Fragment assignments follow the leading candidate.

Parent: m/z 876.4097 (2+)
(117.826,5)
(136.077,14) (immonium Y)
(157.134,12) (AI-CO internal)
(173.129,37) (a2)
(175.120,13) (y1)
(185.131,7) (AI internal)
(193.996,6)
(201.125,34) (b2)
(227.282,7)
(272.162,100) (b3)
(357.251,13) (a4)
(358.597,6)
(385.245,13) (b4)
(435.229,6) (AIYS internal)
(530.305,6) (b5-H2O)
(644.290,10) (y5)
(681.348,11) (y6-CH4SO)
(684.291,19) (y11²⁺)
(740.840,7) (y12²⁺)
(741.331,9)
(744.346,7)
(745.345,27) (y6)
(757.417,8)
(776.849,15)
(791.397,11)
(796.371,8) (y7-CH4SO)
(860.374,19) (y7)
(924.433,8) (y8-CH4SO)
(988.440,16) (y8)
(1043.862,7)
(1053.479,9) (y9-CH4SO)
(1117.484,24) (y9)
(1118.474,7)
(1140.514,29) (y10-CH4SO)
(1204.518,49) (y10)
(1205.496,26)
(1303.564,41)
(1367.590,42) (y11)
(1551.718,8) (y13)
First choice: TVAIYSEQDTGQM(ox)HR (99%)
Theoretical neutral mass: 1750.7944 Da | Explained intensity: 78% | Cleavages seen: 10 of 14 | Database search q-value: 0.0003 | Protein's organism: Homo sapiens | Order taken from the database: T1-V2, G11-H14

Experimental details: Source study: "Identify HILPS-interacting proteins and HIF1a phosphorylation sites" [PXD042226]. The sample analysed here came from Homo sapiens. Experimental condition: material: RNA pull-down eluate; treatment: bait: biotinylated antisense HILPS RNA (control). The digesting enzyme was trypsin. Precursors were fragmented using HCD; instrument: Q Exactive.